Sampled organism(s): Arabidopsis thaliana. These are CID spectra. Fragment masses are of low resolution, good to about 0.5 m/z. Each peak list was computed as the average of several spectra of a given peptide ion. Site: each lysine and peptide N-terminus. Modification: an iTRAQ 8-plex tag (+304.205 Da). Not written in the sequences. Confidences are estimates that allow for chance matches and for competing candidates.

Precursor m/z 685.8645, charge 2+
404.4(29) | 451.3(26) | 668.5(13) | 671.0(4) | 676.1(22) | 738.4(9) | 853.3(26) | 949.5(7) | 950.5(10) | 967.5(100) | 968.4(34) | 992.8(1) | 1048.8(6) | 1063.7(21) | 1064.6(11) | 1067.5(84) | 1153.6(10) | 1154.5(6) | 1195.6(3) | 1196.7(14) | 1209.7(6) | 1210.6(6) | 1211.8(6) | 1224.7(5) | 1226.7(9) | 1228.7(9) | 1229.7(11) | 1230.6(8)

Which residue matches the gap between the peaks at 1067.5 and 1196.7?
Here the gap is 129.2, a match for glutamate (E) with its residue mass of 129.0.

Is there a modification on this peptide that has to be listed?
The answer is no.

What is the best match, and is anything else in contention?
VNGYSEIER
Match probability: 0.99

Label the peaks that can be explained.
y8 at 967.5, b7 at 1067.5, y8 M+1 at 968.4, b1 at 404.4, y7 at 853.3, b8 at 1196.7, y8-NH3 at 950.5, b4 at 738.4, y8-H2O at 949.5

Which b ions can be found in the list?
b1, b4, b7 and b8.

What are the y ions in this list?
y7 and y8.